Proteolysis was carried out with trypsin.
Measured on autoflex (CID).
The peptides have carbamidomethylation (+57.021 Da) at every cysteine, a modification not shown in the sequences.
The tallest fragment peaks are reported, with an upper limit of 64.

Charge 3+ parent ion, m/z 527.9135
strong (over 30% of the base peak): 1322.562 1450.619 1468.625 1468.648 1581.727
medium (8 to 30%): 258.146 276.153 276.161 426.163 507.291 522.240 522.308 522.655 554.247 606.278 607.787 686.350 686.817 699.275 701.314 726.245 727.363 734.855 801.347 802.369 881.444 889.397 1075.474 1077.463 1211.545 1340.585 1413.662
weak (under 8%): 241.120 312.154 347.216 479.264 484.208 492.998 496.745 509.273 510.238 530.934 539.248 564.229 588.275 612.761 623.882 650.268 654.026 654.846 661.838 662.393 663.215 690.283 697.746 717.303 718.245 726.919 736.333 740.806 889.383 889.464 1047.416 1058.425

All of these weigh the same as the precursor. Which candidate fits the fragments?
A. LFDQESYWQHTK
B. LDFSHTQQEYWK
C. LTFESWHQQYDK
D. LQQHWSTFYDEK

D fits best. How many b and y ions match? 1 for A, 2 for B, 1 for C and 8 for D.

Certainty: confident, 99%
Annotation:
258.146: y2-H2O
276.153: y2
522.240: precursor-NH3+++
554.247: y4
701.314: y5
802.369: y6
889.397: y7
1075.474: y8
1322.562: y10-H2O
1340.585: y10
1450.619: y11-H2O
1468.648: y11
1581.727: precursor